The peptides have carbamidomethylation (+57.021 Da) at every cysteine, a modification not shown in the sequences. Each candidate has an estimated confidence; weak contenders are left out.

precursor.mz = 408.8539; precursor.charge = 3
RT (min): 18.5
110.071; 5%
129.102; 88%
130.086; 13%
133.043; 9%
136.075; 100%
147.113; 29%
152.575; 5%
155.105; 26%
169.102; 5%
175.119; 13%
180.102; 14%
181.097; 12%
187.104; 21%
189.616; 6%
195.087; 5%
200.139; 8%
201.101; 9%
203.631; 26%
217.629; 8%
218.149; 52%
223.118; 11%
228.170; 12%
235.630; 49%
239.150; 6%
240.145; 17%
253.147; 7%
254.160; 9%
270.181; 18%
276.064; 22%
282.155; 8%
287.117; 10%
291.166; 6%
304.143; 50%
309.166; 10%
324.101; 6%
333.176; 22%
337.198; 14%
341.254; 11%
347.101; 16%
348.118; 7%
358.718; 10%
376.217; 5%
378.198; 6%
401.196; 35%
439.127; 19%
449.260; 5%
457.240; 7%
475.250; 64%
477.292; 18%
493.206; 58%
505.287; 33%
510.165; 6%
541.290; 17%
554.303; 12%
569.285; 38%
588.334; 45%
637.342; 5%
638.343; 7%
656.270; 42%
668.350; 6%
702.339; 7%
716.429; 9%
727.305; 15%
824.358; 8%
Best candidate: M(ox)RPPAYCDAK
P(correct): 0.99
Chemical formula: C51H81N15O16S2 | Calculated monoisotopic mass: 1223.5427 Da | Order taken from the database: M1-R2
Fragment ions:
147.113 y1
218.149 y2
333.176 y3
493.206 y4
656.270 y5
727.305 y6
824.358 y7
304.143 b2
152.575 b2++
401.196 b3
201.101 b3++
569.285 b5
129.102 y1-H2O
130.086 y1-NH3
200.139 y2-H2O
240.145 b2-CH4SO
287.117 b2-NH3
337.198 b3-CH4SO
505.287 b5-CH4SO
668.350 b6-CH4SO
541.290 a5
347.101 internal-CDA
439.127 internal-YCD
510.165 internal-AYCD
133.043 Imm-C(cam)
136.075 Imm-Y

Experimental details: organism=Homo sapiens. Experimental condition: clinical group: histologically normal; time: adult; material: ovary; extract: basic reversed-phase peptide fractionation; method: basic reversed-phase fractionation, LTQ Orbitrap Elite; fraction: 22. Spectra were acquired by HCD fragmentation.